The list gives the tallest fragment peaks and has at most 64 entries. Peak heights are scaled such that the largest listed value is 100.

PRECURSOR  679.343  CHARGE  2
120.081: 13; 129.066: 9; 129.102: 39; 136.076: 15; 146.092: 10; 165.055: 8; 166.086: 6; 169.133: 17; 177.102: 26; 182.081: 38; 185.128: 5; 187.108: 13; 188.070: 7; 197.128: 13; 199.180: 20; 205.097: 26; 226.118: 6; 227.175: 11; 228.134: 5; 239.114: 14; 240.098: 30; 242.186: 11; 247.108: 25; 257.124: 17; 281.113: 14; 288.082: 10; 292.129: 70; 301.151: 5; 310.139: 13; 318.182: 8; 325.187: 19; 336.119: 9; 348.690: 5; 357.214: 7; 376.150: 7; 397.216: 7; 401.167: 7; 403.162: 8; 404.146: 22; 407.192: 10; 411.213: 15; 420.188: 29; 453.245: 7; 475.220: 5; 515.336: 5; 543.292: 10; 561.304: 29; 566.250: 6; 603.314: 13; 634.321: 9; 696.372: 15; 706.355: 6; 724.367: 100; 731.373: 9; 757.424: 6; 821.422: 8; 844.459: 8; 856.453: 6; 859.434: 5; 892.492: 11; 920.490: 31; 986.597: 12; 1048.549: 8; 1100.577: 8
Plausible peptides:
1) GFLKDYPVQQY	0.99
Modified residues: none | Elemental formula: C65H92N14O18 | Monoisotopic mass: 1356.6714 Da | Bonds covered: 8 of 10 | From protein: Isobutyryl-CoA dehydrogenase, mitochondrial (acdh-9, Q95YB2) | Location: 365-375 | Neutral mass: 1356.671 Da
Matched peaks: {"y1": 182.081, "y2": 310.139, "y5": 634.321, "b2": 205.097, "b3": 318.182, "b5": 561.304, "b6": 724.367, "b7": 821.422, "b7^2": 411.213, "b8": 920.490, "b9": 1048.549, "y2-H2O": 292.129, "y3-H2O": 420.188, "b5-H2O": 543.292, "b6-H2O": 706.355, "a2": 177.102, "a6": 696.372, "a8": 892.492, "internal-PVQ": 325.187, "internal-LKD": 357.214, "internal-DYP": 376.150, "internal-KDY": 407.192, "internal-PVQQ": 453.245, "internal-DYPV": 475.220, "immonium F": 120.081, "immonium Y": 136.076}

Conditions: The material is from Caenorhabditis elegans. The sample: strain: syp-4::ha(ie29); gfp::cosa-1(meIs8); genotype: HA-tagged SYP-4, GFP-tagged COSA-1; material: meiotic nuclei from germline; time: young adult (48 hours after L1); medium: peptone-enriched nematode growth medium with E. coli OP50; treatment: bait: anti-HA antibody (SYP-4::HA); extract: anti-HA immunoprecipitation, in-gel digestion. The protease used was chymotrypsin.